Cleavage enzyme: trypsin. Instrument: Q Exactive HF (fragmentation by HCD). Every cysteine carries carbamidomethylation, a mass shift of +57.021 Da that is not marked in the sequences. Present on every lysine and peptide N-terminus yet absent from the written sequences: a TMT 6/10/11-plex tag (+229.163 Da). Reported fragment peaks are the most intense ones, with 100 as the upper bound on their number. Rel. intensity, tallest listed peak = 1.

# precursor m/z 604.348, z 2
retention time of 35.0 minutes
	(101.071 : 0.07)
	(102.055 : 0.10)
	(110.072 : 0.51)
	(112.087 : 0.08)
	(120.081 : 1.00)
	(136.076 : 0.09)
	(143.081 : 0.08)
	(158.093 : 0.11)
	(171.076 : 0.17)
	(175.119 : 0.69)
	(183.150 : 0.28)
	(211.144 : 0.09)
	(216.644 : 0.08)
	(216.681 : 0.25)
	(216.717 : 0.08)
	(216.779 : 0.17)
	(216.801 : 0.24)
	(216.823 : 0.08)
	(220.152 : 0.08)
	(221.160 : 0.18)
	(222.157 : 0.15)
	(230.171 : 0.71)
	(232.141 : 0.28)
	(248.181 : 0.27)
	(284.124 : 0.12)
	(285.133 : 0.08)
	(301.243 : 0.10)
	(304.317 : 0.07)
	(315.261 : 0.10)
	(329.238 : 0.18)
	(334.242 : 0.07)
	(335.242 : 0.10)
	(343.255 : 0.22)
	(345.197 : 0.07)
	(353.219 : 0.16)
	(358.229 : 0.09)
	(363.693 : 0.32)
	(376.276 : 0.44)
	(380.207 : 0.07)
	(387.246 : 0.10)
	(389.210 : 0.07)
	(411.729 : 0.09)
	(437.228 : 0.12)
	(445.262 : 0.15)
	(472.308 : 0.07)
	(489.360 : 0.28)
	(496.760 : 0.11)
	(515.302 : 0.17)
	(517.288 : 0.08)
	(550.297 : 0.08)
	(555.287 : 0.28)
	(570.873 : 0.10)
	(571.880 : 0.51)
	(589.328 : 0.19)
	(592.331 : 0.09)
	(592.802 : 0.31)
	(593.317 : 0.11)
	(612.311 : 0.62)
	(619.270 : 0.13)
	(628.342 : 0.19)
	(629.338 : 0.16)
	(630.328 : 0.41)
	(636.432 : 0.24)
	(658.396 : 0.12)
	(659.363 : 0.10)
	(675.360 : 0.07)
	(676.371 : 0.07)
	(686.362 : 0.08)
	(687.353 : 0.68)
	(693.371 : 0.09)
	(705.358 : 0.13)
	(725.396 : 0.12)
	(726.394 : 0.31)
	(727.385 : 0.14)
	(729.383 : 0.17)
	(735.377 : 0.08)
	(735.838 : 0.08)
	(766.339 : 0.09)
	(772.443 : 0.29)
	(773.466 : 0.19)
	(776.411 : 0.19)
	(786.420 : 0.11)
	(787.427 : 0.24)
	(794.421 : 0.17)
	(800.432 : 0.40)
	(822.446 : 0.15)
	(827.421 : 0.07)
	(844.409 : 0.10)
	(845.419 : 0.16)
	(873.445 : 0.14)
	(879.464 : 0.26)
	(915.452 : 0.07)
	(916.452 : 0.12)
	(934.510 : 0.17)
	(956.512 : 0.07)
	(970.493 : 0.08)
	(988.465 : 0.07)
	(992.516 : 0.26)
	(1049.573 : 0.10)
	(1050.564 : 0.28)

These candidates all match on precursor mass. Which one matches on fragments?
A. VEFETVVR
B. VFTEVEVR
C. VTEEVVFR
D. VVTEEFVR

The answer is D.

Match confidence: 99%
Fragment assignments: 175.12 [y1 +R] | 550.30 [y4 +EFV] | 879.46 [y7 +VTE] | 329.24 [b1 +V] | 658.40 [b4 +VTE] | 787.43 [b5 +E] | 934.51 [b6 +F] | 158.09 [y1-NH3] | 301.24 [a1] | 102.06 [imm E] | 112.09 [imm R-NH3] | 120.08 [imm F] | 230.17 [tag ion]
Likely also present: QSFTTVADTPENLR/3 at m/z 603.32, with 445.26 [b2] | 592.33 [b3] | 628.34 [y5] | 693.37 [b4] | 729.38 [y6] | 794.42 [b5] | 844.41 [y7] | 915.45 [y8]